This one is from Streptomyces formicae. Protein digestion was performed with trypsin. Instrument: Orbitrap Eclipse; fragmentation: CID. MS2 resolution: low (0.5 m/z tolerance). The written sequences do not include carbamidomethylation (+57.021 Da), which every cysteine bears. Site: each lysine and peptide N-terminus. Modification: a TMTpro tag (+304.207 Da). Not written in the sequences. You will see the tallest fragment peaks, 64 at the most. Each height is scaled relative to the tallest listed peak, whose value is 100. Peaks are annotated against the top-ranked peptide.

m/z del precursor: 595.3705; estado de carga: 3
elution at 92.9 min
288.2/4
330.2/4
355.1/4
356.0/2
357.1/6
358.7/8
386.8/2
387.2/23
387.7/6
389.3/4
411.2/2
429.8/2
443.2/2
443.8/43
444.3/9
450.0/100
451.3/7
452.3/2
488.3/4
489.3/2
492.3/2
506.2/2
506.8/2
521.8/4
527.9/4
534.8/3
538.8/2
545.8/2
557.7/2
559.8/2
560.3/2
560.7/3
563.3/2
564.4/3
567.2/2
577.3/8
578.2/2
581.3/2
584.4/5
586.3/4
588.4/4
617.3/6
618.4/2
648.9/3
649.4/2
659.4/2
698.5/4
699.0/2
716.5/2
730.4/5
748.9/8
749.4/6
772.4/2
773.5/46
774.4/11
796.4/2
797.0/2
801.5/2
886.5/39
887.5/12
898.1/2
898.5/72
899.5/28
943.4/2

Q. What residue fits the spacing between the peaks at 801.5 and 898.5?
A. Gap of 97.0 observed, consistent with residue mass 97.1 for proline (P).

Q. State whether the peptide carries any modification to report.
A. The answer is no.

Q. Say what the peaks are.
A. 288.2 is y2, 389.3 is y3, 488.3 is y4, 617.3 is y5, 730.4 is y6, 801.5 is y7, 898.5 is y8, 450.0 is y8++, 534.8 is y10++, 588.4 is b3, 659.4 is b4, 716.5 is b5, 773.5 is b6, 387.2 is b6++, 886.5 is b7, 443.8 is b7++, 492.3 is b8++, 584.4 is b10++, 748.9 is b13++, 618.4 is y5 iso1, 774.4 is b6 iso1, 887.5 is b7 iso1, 899.5 is y8 iso1

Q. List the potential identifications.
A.
- ALVAGGLPAIEVTLR (0.99)

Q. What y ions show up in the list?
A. y2, y3, y4, y5, y6, y7, y8 and y10.